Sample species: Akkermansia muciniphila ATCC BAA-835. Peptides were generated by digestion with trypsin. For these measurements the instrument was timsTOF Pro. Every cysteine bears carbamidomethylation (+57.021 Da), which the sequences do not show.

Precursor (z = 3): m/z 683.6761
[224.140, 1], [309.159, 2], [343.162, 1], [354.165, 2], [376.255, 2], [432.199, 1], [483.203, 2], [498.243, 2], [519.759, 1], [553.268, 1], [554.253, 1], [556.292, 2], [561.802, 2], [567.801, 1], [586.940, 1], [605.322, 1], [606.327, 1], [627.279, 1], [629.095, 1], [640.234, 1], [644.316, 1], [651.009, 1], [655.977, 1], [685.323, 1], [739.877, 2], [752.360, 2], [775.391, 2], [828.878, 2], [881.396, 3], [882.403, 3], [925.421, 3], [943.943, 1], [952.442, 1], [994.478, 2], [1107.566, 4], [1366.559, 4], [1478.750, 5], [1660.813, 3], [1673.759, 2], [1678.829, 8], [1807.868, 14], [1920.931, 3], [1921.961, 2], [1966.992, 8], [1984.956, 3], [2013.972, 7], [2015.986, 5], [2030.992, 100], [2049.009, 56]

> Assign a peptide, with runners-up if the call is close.
1. QLEEANKELIEM[+15.9949]NDTKK: 0.99

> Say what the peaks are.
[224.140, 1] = b(2)-18, [309.159, 2] = unknown, [343.162, 1] = unknown, [354.165, 2] = b(3)-17, [376.255, 2] = y(3), [432.199, 1] = y(7)-18^2, [483.203, 2] = b(4)-17, [498.243, 2] = unknown, [519.759, 1] = b(9)-17^2, [553.268, 1] = b(5)-18, [554.253, 1] = b(5)-17, [556.292, 2] = unknown, [561.802, 2] = unknown, [567.801, 1] = unknown, [586.940, 1] = unknown, [605.322, 1] = y(5), [606.327, 1] = unknown, [627.279, 1] = unknown, [629.095, 1] = unknown, [640.234, 1] = unknown, [644.316, 1] = unknown, [651.009, 1] = unknown, [655.977, 1] = unknown, [685.323, 1] = b(6), [739.877, 2] = y(12)^2, [752.360, 2] = y(6), [775.391, 2] = y(13)^2, [828.878, 2] = b(14)-17^2, [881.396, 3] = y(7), [882.403, 3] = y(7) 13C, [925.421, 3] = b(8)-17, [943.943, 1] = unknown, [952.442, 1] = unknown, [994.478, 2] = y(8), [1107.566, 4] = y(9), [1366.559, 4] = unknown, [1478.750, 5] = y(12), [1660.813, 3] = y(14)-18, [1673.759, 2] = b(14), [1678.829, 8] = y(14), [1807.868, 14] = y(15), [1920.931, 3] = y(16), [1921.961, 2] = unknown, [1966.992, 8] = unknown, [1984.956, 3] = unknown, [2013.972, 7] = unknown, [2015.986, 5] = unknown, [2030.992, 100] = unknown, [2049.009, 56] = parent

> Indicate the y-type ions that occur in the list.
y3, y5, y6, y7, y8, y9, y12, y13, y14, y15 and y16.